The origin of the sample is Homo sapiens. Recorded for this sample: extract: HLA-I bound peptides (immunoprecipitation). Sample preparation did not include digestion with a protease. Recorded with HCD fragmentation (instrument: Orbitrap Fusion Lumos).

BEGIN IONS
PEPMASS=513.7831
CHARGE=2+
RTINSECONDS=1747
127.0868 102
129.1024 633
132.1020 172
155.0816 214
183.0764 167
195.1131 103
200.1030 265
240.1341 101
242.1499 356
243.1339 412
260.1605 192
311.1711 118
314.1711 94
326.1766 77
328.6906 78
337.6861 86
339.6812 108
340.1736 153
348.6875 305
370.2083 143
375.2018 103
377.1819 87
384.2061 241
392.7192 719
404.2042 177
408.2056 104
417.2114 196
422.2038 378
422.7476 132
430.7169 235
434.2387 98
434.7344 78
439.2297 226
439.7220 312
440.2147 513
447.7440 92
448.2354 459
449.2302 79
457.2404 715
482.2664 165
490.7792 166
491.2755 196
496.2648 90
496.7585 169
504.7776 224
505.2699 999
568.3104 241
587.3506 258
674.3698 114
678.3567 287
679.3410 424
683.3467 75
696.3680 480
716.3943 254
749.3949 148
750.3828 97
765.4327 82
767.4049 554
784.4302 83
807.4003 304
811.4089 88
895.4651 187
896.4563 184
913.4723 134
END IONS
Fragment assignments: 132.1020 y1; 260.1605 y2; 587.3506 y5; 716.3943 y6; 422.7476 y7^2; 183.0764 b2; 311.1711 b3; 440.2147 b4; 568.3104 b5; 696.3680 b6; 348.6875 b6^2; 767.4049 b7; 384.2061 b7^2; 895.4651 b8; 448.2354 b8^2; 242.1499 y2-H2O; 243.1339 y2-NH3; 314.1711 y3-NH3; 422.2038 b4-H2O; 678.3567 b6-H2O; 679.3410 b6-NH3; 339.6812 b6-H2O^2; 340.1736 b6-NH3^2; 749.3949 b7-H2O; 750.3828 b7-NH3; 375.2018 b7-H2O^2; 439.2297 b8-H2O^2; 439.7220 b8-NH3^2; 155.0816 a2; 504.7776 precursor-H2O^2; 505.2699 precursor-NH3^2; 200.1030 internal-QA; 457.2404 internal-EKQA
Candidate sequences:
  (pyro)-QAKEKQAQL: firm
PTMs: cyclisation to pyroglutamate on the N-terminus; Monoisotopic mass: 1025.5506 Da; Precursor mass error: +1.1 ppm; Intensity explained: 66%; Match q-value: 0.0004; Source protein: Nuclear mitotic apparatus protein 1 (NUMA1, Q14980); Position in protein: 527-535; Observed mass: 1025.552 Da; Residues whose order the peaks leave open: Q1-A2